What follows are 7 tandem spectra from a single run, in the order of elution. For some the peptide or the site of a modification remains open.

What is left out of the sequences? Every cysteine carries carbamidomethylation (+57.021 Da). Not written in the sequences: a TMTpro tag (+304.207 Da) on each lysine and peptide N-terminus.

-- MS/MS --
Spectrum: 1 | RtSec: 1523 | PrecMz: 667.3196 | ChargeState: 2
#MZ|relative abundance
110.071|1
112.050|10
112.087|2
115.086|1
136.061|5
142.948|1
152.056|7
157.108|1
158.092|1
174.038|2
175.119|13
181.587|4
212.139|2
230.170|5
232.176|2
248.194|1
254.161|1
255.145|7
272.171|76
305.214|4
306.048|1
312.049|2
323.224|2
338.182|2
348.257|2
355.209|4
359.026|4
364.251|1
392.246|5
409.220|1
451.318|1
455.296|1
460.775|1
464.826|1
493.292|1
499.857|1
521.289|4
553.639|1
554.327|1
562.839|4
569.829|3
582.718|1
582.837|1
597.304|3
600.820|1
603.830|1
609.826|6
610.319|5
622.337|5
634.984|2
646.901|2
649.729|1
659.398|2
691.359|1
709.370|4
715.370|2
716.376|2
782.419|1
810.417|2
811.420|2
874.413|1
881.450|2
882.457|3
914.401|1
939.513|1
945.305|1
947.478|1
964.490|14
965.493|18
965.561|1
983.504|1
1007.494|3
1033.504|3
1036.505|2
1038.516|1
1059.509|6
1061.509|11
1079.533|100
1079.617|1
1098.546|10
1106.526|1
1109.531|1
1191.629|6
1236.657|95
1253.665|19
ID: SETSTAT(+79.97)PR, very strong
Formula: C45[13C]7H90N13[15N]2O23P
Precursor mass error: -0.1 ppm
Matched intensity: 29%
Bond coverage: 8 of 8
Protein match: Axin-1 (Axin1, O35625)
Interpreted peaks:
y1 +R: 175.12
y2 +P: 272.17
b1 +S: 392.25
b2 +E: 521.29
b3 +T: 622.34
b4 +S: 709.37
b5 +T: 810.42
b6 +A: 881.45
y1-H2O: 157.11
y1-NH3: 158.09
y2-H2O: 254.16
y2-NH3: 255.15
y3-H3PO4: 355.21
y7-H3PO4: 715.37
b4-H2O: 691.36
b7-H3PO4: 964.49
a1: 364.25
a2: 493.29
a5: 782.42
imm(R-NH3): 112.09
intact tag: 305.21
b5 iso1: 811.42

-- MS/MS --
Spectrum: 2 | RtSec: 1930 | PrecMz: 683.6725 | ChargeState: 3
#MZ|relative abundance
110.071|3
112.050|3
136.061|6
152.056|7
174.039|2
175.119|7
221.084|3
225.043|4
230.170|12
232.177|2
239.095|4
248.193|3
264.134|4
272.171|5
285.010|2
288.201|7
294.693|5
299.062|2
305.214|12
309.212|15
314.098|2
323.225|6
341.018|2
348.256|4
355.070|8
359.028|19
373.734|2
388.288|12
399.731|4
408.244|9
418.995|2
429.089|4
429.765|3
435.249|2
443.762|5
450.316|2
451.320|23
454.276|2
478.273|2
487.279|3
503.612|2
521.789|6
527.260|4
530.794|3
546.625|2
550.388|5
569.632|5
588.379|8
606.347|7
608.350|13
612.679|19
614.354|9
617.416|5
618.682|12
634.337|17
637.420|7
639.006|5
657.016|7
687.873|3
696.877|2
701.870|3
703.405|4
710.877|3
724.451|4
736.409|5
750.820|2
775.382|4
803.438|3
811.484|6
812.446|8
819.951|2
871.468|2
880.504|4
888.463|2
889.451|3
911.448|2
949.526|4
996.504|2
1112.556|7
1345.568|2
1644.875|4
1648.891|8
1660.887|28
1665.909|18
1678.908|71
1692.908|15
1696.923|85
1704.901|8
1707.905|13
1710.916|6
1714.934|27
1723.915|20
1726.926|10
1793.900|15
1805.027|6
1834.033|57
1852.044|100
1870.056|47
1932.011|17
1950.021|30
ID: RRES(+79.97)AS(+79.97)SSSSVK, weak; RRES(+79.97)ASS(+79.97)SSSVK, very weak; RRES(+79.97)ASSS(+79.97)SSVK, very weak
These differ only in where the modification sits.
Protein match: DNA methyltransferase 1-associated protein 1 (Dmap1, Q9JI44)
Interpreted peaks for the leading candidate:
y1 +K: 451.32
y2 +V: 550.39
y3 +S: 637.42
y4 +S: 724.45
y5 +S: 811.48
b2 +RR: 617.42
b2++: 309.21
b3++ +E: 373.73
y6-H2O: 880.50
b4-H3PO4++: 408.24
b5-H3PO4++: 443.76
b6-H3PO4++: 527.26
intact tag: 305.21

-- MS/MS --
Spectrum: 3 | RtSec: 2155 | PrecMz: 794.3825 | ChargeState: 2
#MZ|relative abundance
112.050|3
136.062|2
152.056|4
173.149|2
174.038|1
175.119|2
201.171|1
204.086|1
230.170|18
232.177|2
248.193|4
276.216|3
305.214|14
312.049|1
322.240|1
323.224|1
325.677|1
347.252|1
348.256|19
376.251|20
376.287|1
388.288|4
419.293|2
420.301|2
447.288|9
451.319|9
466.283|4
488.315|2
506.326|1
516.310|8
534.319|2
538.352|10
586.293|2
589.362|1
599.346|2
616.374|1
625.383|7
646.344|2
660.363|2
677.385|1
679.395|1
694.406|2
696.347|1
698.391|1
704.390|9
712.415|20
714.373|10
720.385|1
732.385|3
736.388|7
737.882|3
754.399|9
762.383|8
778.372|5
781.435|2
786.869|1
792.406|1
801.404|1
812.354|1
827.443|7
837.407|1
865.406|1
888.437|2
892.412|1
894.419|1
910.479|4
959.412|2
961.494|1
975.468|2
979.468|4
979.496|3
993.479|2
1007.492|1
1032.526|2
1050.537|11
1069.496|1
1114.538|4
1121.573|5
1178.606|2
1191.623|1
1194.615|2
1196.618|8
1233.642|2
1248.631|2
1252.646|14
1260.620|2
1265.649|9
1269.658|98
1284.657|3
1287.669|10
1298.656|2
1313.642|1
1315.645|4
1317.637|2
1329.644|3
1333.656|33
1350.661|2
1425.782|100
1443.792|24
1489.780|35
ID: AAS(+79.97)M(+15.99)DSSSK, very strong
Formula: C49[13C]14H109N12[15N]4O26PS
Precursor mass error: -0.2 ppm
Matched intensity: 22%
Bond coverage: 7 of 8
Protein match: Forkhead box protein O4 (Foxo4, Q9WVH3)
Interpreted peaks:
y1 +K: 451.32
y2 +S: 538.35
y3 +S: 625.38
y4 +S: 712.42
y5 +D: 827.44
b1 +A: 376.25
b2 +A: 447.29
y4-H2O: 694.41
y6-CH4SO: 910.48
y8-H3PO4: 1114.54
b3-H3PO4: 516.31
b5-H3PO4: 778.37
b5-CH4SO: 812.35
b6-H3PO4: 865.41
a1: 348.26
a2: 419.29
a3: 586.29
parent-CH4SO++: 762.38
intact tag: 305.21

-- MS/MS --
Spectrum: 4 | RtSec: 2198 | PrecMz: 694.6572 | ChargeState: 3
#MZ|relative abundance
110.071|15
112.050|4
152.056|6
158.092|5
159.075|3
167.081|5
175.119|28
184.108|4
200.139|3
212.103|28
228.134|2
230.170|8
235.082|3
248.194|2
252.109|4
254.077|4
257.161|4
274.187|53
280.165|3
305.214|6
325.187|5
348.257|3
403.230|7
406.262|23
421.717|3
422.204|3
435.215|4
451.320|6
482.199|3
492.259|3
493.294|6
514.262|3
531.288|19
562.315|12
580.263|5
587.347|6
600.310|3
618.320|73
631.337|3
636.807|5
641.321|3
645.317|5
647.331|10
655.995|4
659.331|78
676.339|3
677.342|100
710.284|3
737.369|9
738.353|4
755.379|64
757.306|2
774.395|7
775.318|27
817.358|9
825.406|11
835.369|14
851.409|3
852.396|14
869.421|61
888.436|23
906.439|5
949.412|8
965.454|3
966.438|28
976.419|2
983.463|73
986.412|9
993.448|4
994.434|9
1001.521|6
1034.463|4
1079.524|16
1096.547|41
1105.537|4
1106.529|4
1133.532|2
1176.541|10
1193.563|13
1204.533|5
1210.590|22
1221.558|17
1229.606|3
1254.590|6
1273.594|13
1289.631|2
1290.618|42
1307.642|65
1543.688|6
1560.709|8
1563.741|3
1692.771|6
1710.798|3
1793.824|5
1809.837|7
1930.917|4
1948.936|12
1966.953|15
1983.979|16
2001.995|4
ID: TSS(+79.97)DPNLNNHSQEVR, strong; TS(+79.97)SDPNLNNHSQEVR, very weak
These differ only in where the modification sits.
Formula: C75[13C]7H134N25[15N]2O34P
Precursor mass error: -0.1 ppm
Matched intensity: 71%
Bond coverage: 13 of 14
Protein match: Phosphatidylinositol-3,5-bisphosphate 3-phosphatase MTMR4 (Mtmr4, Q91XS1)
Interpreted peaks for the leading candidate:
y1 +R: 175.12
y2 +V: 274.19
y3 +E: 403.23
y4 +Q: 531.29
y5 +S: 618.32
y6 +H: 755.38
y7 +N: 869.42
y7++: 435.22
y8 +N: 983.46
y9 +L: 1096.55
y10 +N: 1210.59
y11 +P: 1307.64
b1 +T: 406.26
b2 +S: 493.29
b4 +S(+79.97)D: 775.32
b6 +PN: 986.41
y1-NH3: 158.09
y2-NH3: 257.16
y4-NH3: 514.26
y5-H2O: 600.31
y6-H2O: 737.37
y6-NH3: 738.35
y7-H2O: 851.41
y7-NH3: 852.40
y8-H2O: 965.45
y8-NH3: 966.44
y9-NH3: 1079.52
y10-NH3: 1193.56
y11-H2O: 1289.63
y11-NH3: 1290.62
y11-H2O++: 645.32
b3-H3PO4: 562.32
b4-H3PO4: 677.34
b4-H2O: 757.31
b5-H3PO4: 774.40
b6-H3PO4: 888.44
b7-H3PO4: 1001.52
b9-H3PO4: 1229.61
b13-H3PO4: 1710.80
int. PN-CO: 184.11
int. NL-CO: 200.14
int. PN: 212.10
int. NL: 228.13
int. NH: 252.11
int. PNL: 325.19
int. HSQE: 482.20
imm(H): 110.07
intact tag: 305.21

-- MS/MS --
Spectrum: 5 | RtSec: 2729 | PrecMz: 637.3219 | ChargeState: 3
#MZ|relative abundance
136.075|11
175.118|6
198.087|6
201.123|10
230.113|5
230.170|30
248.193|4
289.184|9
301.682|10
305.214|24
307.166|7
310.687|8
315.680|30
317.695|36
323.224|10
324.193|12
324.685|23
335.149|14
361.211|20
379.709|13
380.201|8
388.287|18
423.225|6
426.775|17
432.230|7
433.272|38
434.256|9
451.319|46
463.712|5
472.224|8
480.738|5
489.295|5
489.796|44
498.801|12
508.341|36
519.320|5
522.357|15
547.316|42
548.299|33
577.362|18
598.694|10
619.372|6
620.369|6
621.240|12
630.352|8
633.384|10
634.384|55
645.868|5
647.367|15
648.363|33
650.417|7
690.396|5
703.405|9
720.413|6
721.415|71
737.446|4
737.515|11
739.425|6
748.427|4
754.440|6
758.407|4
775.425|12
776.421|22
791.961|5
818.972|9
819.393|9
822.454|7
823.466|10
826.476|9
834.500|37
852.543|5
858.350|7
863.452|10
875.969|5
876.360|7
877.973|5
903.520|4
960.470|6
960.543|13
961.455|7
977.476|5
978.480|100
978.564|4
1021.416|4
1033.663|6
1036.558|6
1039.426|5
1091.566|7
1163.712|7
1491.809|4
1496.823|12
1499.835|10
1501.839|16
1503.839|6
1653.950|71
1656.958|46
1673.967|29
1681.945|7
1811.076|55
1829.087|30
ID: QNTQSDISGS(+79.97)GK, very strong
Formula: C63[13C]14H131N18[15N]4O31P
Precursor mass error: -0.0 ppm
Matched intensity: 43%
Bond coverage: 9 of 11
Protein match: Signal-induced proliferation-associated 1-like protein 1 (Sipa1l1, Q8C0T5)
Interpreted peaks:
y1 +K: 451.32
y2 +G: 508.34
y5 +SGS(+79.97): 819.39
b1 +Q: 433.27
b2 +N: 547.32
b3 +T: 648.36
b4 +Q: 776.42
b5 +S: 863.45
b6 +D: 978.48
b7 +I: 1091.57
y3-H3PO4: 577.36
y3-H3PO4++: 289.18
y4-H3PO4: 634.38
y4-H3PO4++: 317.70
y5-H3PO4: 721.42
y5-H3PO4++: 361.21
y6-H3PO4: 834.50
y8-H3PO4: 1036.56
b3-H2O: 630.35
b4-H2O: 758.41
b6-H2O: 960.47
b6-NH3: 961.46
a2: 519.32
a3: 620.37
a4: 748.43
int. IS: 201.12
int. TQ: 230.11
intact tag: 305.21

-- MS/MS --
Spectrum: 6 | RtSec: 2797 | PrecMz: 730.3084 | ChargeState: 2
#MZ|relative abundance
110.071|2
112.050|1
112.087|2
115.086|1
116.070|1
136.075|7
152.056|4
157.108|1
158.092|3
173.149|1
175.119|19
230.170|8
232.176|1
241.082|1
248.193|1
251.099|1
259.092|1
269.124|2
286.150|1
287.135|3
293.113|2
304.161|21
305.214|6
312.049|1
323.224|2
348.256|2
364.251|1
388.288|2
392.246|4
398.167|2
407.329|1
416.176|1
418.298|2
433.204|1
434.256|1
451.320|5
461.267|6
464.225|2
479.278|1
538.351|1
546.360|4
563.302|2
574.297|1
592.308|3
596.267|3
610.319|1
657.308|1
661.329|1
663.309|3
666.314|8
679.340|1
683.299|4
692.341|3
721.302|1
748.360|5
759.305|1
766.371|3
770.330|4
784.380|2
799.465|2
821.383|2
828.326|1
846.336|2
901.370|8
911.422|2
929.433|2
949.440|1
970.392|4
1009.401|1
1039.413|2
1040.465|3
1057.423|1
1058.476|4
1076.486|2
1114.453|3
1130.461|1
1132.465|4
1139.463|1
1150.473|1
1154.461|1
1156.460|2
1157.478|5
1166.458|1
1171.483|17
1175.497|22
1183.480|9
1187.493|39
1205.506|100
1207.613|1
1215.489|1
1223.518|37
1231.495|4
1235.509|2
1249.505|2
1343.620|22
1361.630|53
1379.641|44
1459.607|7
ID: SS(+79.97)MSSYEER, strong
Formula: C50[13C]7H92N13[15N]2O25PS
Precursor mass error: -0.0 ppm
Matched intensity: 21%
Bond coverage: 8 of 8
Protein match: Fasciculation and elongation protein zeta-2 (Fez2, Q6TYB5)
Interpreted peaks:
y1 +R: 175.12
y2 +E: 304.16
y3 +E: 433.20
y4 +Y: 596.27
y5 +S: 683.30
y6 +S: 770.33
y7 +M: 901.37
b1 +S: 392.25
b7: 1156.46
y1-H2O: 157.11
y1-NH3: 158.09
y2-H2O: 286.15
y2-NH3: 287.14
y3-NH3: 416.18
y8-H3PO4: 970.39
b2-H3PO4: 461.27
b3-H3PO4: 592.31
b4-H3PO4: 679.34
b4-H2O: 759.31
b5-H3PO4: 766.37
b5-H2O: 846.34
b6-H3PO4: 929.43
b6-H2O: 1009.40
b7-H3PO4: 1058.48
a1: 364.25
parent-H2O++: 721.30
parent: 1459.61
imm(R-NH3): 112.09
imm(Y): 136.08
intact tag: 305.21

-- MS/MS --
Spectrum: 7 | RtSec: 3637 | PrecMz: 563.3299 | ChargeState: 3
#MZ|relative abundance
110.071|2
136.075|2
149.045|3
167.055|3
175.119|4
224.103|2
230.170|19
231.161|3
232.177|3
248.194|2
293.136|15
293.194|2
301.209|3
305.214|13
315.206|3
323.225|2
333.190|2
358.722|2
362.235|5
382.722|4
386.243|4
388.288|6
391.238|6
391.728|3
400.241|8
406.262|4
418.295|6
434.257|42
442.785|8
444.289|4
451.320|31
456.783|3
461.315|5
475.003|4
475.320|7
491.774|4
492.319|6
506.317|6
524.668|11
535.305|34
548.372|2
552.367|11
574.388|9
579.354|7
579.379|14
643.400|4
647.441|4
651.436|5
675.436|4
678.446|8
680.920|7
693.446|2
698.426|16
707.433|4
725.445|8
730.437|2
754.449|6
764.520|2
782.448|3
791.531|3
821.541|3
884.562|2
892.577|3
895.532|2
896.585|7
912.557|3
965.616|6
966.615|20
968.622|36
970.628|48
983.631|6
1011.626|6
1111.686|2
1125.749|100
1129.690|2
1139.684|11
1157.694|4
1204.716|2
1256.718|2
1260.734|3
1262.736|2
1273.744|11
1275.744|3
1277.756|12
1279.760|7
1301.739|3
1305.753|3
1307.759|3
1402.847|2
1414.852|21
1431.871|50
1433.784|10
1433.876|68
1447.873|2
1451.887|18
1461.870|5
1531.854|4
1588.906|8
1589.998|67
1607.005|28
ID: RPAS(+79.97)TLVQK, moderate; RPAST(+79.97)LVQK, very weak
These differ only in where the modification sits.
Protein match: Sphingosine kinase 1 (Sphk1, Q8CI15)
Interpreted peaks for the leading candidate:
y1 +K: 451.32
y2 +Q: 579.38
y3 +V: 678.45
y4 +L: 791.53
y5 +T: 892.58
b1 +R: 461.32
b1++: 231.16
b3++ +PA: 315.21
y8-H3PO4: 1129.69
b4-H3PO4: 698.43
b5-H3PO4++: 400.24
b6-H3PO4: 912.56
b6-H3PO4++: 456.78
b7-H3PO4: 1011.63
b7-H3PO4++: 506.32
b8-H3PO4: 1139.68
intact tag: 305.21

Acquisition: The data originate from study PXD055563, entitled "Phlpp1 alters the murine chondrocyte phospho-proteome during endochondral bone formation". The sample was sourced from Mus musculus. The sample: material: chondrocytes; extract: phosphopeptide enriched (Fe-NTA); fraction: 04. Digested with trypsin. Instrument = Orbitrap Fusion Lumos.